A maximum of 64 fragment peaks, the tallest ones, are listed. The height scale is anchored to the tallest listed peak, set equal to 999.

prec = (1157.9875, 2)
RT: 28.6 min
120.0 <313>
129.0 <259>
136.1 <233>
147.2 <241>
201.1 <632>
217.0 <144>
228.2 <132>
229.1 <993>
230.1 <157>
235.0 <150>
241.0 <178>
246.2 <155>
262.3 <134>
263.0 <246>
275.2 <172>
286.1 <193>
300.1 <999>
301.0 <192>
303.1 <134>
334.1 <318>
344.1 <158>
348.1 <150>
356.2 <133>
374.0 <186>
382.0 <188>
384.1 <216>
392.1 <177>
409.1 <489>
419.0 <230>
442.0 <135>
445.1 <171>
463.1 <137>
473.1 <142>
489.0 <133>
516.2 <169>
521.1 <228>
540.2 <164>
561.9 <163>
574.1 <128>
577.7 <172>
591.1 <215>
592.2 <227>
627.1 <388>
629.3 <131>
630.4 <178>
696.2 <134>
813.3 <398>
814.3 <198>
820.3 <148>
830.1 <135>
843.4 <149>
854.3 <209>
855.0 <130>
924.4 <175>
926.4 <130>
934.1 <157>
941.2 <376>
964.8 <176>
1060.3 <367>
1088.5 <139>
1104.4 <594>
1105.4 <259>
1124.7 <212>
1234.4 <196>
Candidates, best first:
* VEAFDEEDFEYQDASMYVK, 0.99
Mods: none
Precursor mass error: -0.8 ppm
Peak labels: y1 +K at 147.2 | y2 +V at 246.2 | y3 +Y at 409.1 | y4 +M at 540.2 | y5 +S at 627.1 | y7 +DA at 813.3 | y8 +Q at 941.2 | y9 +Y at 1104.4 | b2 +VE at 229.1 | b3 +A at 300.1 | b5 +FD at 561.9 | b7 +EE at 820.3 | y1-H2O at 129.0 | y3-NH3 at 392.1 | y8-NH3 at 924.4 | a2 at 201.1 | a4 at 419.0 | immonium F at 120.0 | immonium Y at 136.1 | y7 isotope at 814.3 | y9 isotope at 1105.4

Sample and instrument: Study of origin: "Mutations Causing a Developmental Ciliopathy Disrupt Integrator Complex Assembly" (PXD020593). Species listed for the study: Drosophila melanogaster and Homo sapiens. Enzyme: trypsin. These spectra were measured on Orbitrap Fusion. Expect fragment mass errors of up to 0.5 m/z.